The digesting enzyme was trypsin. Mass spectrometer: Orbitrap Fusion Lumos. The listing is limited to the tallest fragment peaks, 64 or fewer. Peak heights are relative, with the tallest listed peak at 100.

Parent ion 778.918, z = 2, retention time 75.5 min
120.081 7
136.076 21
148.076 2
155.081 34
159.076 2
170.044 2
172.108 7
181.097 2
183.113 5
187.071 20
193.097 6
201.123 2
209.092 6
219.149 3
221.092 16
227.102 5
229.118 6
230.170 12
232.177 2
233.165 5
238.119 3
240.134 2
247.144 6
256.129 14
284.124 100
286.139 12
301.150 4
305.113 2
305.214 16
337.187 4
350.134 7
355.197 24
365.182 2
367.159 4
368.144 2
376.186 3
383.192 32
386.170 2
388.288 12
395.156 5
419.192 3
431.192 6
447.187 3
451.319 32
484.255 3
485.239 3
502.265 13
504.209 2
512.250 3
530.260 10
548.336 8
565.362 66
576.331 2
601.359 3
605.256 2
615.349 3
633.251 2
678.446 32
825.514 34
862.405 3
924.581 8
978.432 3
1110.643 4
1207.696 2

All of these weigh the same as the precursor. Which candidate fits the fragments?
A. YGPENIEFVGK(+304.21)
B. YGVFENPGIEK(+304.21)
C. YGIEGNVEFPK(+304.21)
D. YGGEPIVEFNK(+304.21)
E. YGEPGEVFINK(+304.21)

E = YGEPGEVFINK(+304.21).

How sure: 99%
Explained peaks: y1 451.319 | y2 565.362 | y3 678.446 | y4 825.514 | y5 924.581 | y7 1110.643 | y8 1207.696 | b2 221.092 | b3 350.134 | b4 447.187 | b5 504.209 | b6 633.251 | y2-NH3 548.336 | a2 193.097 | a4 419.192 | a6 605.256 | GEP internal 284.124 | GEV internal 286.139 | EVF internal 376.186 | PGEV internal 383.192 | PGEVF internal 530.260 | immonium F 120.081 | immonium Y 136.076 | cleaved tag 305.214